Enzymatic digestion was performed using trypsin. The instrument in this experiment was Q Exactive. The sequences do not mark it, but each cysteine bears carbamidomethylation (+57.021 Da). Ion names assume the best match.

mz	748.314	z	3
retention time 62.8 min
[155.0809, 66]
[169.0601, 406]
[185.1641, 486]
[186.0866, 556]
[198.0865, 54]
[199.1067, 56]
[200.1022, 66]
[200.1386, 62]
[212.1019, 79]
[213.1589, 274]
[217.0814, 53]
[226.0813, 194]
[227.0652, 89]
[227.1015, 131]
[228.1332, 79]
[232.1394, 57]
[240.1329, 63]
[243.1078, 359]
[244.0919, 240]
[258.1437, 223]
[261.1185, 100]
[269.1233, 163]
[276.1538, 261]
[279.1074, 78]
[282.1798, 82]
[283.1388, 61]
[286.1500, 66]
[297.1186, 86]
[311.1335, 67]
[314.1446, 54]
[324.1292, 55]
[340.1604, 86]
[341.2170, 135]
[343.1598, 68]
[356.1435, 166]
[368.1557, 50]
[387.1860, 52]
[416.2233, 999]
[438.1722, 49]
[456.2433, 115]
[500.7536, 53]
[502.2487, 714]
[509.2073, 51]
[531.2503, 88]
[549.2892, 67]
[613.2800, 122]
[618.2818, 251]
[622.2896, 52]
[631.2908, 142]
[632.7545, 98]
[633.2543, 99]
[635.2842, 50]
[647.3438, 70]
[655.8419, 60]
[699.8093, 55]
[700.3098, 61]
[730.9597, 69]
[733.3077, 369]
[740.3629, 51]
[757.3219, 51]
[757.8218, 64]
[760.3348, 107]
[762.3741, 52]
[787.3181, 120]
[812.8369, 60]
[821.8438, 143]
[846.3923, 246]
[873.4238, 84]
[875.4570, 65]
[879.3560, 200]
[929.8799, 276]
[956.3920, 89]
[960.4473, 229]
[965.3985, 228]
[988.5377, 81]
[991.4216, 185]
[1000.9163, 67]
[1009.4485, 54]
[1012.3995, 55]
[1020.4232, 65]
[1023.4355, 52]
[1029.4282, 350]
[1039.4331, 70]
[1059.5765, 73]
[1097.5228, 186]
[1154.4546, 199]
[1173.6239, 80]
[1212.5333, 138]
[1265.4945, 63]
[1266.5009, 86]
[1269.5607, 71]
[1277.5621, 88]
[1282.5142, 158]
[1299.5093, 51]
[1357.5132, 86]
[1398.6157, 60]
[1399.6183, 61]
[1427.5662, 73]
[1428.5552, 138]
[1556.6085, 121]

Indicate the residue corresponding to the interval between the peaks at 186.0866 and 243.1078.
Observed difference: 57.0212. Matching residue: glycine (G). Residue mass: 57.0215.

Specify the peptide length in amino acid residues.
Residues: 20.

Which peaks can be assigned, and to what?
{"502.2487": "y4", "186.0866": "b2", "169.0601": "b2-NH3", "243.1078": "b3", "1029.4282": "y18++", "929.8799": "y15++", "276.1538": "y2", "960.4473": "y8", "965.3985": "y16++", "258.1437": "y2-H2O", "879.3560": "y14++", "226.0813": "b3-NH3", "356.1435": "internal EEP", "821.8438": "y13++", "631.2908": "y5", "1212.5333": "y10", "227.1015": "internal EP", "613.2800": "y5-H2O", "760.3348": "y6", "956.3920": "y16-H2O++", "297.1186": "b4-NH3", "873.4238": "y7", "1000.9163": "y17++", "200.1022": "internal GAA", "286.1500": "a4", "1020.4232": "y18-H2O++", "757.8218": "y12++ iso1", "700.3098": "y11++ iso1", "1399.6183": "y11 iso1", "1398.6157": "y11", "812.8369": "y13-H2O++", "199.1067": "internal EP-CO", "699.8093": "y11++", "314.1446": "b4", "217.0814": "internal TD", "387.1860": "y3-H2O", "757.3219": "y12++", "368.1557": "b5-NH3"}

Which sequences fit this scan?
GQGAATDEDWDHSLEEPEEK [high, 99%]

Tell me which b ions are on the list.
b2, b3 and b4.